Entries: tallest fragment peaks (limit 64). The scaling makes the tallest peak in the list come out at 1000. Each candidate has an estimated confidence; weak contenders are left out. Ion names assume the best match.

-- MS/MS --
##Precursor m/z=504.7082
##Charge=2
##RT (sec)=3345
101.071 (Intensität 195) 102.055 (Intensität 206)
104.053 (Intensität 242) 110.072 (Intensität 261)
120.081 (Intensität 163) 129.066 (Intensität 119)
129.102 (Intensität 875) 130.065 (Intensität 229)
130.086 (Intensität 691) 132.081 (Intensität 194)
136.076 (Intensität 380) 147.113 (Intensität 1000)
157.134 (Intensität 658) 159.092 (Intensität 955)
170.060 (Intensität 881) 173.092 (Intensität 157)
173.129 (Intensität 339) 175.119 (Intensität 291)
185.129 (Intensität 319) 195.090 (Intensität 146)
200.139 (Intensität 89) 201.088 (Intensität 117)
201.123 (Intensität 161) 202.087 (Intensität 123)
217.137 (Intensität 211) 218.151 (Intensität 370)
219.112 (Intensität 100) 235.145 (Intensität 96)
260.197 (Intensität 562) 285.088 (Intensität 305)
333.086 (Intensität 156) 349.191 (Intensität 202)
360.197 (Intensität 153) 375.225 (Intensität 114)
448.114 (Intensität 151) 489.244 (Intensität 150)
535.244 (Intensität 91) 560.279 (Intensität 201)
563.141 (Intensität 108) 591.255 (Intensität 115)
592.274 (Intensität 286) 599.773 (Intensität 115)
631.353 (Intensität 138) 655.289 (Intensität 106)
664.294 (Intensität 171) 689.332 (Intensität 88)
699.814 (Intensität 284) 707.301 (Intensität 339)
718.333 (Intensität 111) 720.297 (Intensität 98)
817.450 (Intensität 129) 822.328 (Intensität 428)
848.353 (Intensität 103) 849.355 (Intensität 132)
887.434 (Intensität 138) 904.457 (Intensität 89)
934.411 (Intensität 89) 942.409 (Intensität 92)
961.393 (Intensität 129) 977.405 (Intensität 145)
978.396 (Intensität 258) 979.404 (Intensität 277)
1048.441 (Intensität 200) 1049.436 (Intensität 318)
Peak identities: 147.113: y1 +K | 260.197: y2 +L | 375.225: y3 +D | 535.244: y4 +C(cam) | 592.274: y5 +G | 707.301: y6 +D | 822.328: y7 +D | 129.102: y1-H2O | 130.086: y1-NH3 | 333.086: internal DGC(cam) | 448.114: internal DDGC(cam) | 159.092: W immonium
Call: WDDGC(cam)DLK
Certainty: 99%
Modified residues: carbamidomethylation on C5; Molecular formula: C42H61N11O16S; Calculated monoisotopic mass: 1007.4018 Da; Precursor error: +0.0 ppm; Intensity explained: 35%; Protein: Uncharacterized protein (DPMN_171461, A0A9D4IFL1); Protein positions: 1762-1769; Precursor neutral mass: 1007.402 Da
Looks chimeric with: RPAEAQAYKVETIAEGQR (4+), giving 175.119: y1 | 360.197: y3 | 489.244: y4 | 560.279: y5 | 887.434: b8

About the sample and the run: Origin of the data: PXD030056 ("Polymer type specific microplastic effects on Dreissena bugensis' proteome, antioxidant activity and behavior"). Species: Dreissena rostriformis bugensis. Conditions of this sample: material: digestive gland. Cleaved with trypsin. These spectra were measured on Q Exactive HF-X.